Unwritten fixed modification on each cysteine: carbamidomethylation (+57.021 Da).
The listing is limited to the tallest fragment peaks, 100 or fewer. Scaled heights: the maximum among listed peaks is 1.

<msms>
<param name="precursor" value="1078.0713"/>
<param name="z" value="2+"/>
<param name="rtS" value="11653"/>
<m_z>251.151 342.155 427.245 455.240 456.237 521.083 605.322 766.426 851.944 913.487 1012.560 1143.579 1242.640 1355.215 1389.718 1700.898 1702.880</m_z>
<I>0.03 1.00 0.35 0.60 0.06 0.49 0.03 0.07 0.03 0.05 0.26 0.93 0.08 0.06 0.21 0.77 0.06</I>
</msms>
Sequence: FGHLPTIFVPGGPMVSGISNK
Assignment confidence: 45%
Other contenders: FGHLPTLFVPGGPMVSGISNK [45%]
The sequence fits with Ile and with Leu.
Precursor neutral mass: 2154.128 Da
Identified fragments (top candidate): 251.151: internal HL, 342.155: b(3), 427.245: a(4), 455.240: b(4), 605.322: y(6), 766.426: b(7), 913.487: b(8), 1012.560: b(9), 1143.579: y(12), 1242.640: y(13), 1389.718: y(14), 1700.898: y(17)

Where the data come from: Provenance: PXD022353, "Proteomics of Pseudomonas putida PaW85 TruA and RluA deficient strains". Organism: Pseudomonas putida KT2440. Conditions of this sample: strain: PaW85 (KT2440 isogenic); material: whole cells; genotype: truA deletion; medium: M9 glucose + casamino acids; time: mid-log phase. The digest was prepared with trypsin. Spectra from LTQ Orbitrap XL.